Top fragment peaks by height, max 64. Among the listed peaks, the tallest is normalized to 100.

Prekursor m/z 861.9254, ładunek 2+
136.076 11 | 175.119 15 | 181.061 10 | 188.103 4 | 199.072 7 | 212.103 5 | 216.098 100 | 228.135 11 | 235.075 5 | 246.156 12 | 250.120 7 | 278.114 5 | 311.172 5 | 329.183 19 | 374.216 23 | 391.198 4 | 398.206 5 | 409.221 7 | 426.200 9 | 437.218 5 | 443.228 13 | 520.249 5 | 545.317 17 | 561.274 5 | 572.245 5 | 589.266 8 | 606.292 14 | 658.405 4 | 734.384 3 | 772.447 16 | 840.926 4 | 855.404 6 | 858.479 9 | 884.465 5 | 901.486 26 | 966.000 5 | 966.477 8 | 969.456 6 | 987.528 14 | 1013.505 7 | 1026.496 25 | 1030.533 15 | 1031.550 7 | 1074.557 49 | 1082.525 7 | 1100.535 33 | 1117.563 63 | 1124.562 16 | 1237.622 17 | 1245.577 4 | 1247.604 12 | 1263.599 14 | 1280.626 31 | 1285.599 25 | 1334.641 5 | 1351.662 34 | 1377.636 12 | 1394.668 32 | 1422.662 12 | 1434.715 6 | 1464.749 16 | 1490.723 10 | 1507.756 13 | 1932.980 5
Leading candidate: SQLNYSEENLK[+43.0058]QAR, probability 0.90
Mods: carbamylation on K11; Chemical formula: C71H115N23O27; Theoretical neutral mass: 1721.8333 Da; Error: +1.7 ppm; Matched intensity: 62%; Bond coverage: 12 of 13; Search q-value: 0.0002
Peak assignments:
136.08 imm. Y
175.12 y1
188.10 a2
199.07 b2-17
216.10 b2
228.14 internal-LN
246.16 y2
250.12 internal-NY-28
278.11 internal-NY
311.17 b3-18
329.18 b3
374.22 y3
391.20 internal-LNY
426.20 b4-17
443.23 b4
545.32 y4
589.27 b5-17
606.29 b5
658.41 y5
772.45 y6
884.47 y7-17
901.49 y7
1013.51 y8-17
1030.53 y8
1100.54 y9-17
1117.56 y9
1263.60 y10-17
1280.63 y10
1377.64 y11-17
1394.67 y11
1490.72 y12-17
1507.76 y12

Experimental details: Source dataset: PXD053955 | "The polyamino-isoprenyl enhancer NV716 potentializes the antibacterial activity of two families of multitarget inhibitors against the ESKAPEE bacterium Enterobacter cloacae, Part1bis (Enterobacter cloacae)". The sample was prepared from Enterobacter cloacae. Proteins were subjected to digestion with trypsin. What were the spectra measured on? Q Exactive Plus. Fragment m/z values are singly charged equivalents where a charge could be assigned, and as recorded otherwise.